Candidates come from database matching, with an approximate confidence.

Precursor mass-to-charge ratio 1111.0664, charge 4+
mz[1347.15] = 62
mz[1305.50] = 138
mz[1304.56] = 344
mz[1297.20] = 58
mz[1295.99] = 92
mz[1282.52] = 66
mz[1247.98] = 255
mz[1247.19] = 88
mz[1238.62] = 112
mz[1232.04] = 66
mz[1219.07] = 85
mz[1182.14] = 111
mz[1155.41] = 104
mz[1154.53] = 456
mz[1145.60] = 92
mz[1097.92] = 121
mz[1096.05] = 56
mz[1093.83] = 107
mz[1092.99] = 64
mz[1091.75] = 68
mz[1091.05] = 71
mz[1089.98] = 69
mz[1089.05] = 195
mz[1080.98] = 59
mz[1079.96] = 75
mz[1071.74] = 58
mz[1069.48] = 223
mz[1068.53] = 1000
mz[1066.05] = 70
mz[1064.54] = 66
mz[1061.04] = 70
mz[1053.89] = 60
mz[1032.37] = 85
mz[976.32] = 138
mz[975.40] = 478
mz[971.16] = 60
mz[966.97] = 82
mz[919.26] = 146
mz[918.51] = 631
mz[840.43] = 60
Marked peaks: [(975.40, "y18^2"), (1032.37, "b9"), (1068.53, "y19^2"), (1097.92, "b20^2"), (1154.53, "b21^2"), (1247.19, "b22^2"), (1282.52, "y23^2"), (1304.56, "b23^2")]
Peptide call: RPASNMDPYVVTSM[Oxidation]IAETTILWNPPTETENVVKPINKPTA [less likely] or RPASNM[Oxidation]DPYVVTSMIAETTILWNPPTETENVVKPINKPTA [less likely]
The site of the modification is ambiguous.
Measured neutral mass: 4440.236 Da

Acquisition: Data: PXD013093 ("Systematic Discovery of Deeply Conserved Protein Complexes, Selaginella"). Sample from Selaginella moellendorffii. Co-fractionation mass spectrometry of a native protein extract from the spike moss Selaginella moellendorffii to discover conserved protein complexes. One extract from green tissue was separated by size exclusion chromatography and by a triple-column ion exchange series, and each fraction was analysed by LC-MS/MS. Recorded for this sample: run type: fraction series; material: green tissue; extract: native protein extract, size exclusion chromatography; fraction: SEC fraction 04. Protein digestion was performed with trypsin. Tandem mass spectra were obtained on Orbitrap Fusion Lumos. Fragment tolerance: 0.5 m/z.